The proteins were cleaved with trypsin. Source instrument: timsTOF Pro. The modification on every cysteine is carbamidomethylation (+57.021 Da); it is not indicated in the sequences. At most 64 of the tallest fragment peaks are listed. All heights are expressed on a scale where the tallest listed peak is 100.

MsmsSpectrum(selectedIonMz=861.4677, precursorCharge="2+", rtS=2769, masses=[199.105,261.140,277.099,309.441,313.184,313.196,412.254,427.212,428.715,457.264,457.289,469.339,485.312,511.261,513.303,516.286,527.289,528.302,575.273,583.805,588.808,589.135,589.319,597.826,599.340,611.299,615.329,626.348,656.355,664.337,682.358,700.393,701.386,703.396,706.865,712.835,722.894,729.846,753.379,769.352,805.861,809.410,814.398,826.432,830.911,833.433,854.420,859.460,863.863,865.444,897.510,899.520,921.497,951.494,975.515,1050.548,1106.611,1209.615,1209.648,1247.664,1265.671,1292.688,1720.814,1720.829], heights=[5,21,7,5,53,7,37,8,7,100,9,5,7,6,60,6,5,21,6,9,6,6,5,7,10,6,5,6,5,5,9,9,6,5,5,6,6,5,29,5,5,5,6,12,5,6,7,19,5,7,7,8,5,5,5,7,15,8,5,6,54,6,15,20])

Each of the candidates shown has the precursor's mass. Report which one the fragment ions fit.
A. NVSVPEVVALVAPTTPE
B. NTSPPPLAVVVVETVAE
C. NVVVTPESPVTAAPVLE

It is C, NVVVTPESPVTAAPVLE.

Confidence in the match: 99%
Annotated peaks: {"261.140": "y2+", "457.264": "y4+", "528.302": "y5+", "599.340": "y6+", "700.393": "y7+", "1209.648": "y12+", "313.184": "b3+", "412.254": "b4+", "513.303": "b5+", "826.432": "b8+", "1265.671": "b13+", "1292.688": "y13-H2O+", "809.410": "b8-NH3+", "1247.664": "b13-H2O+", "485.312": "a5+", "199.105": "int TP", "611.299": "int PESPVT"}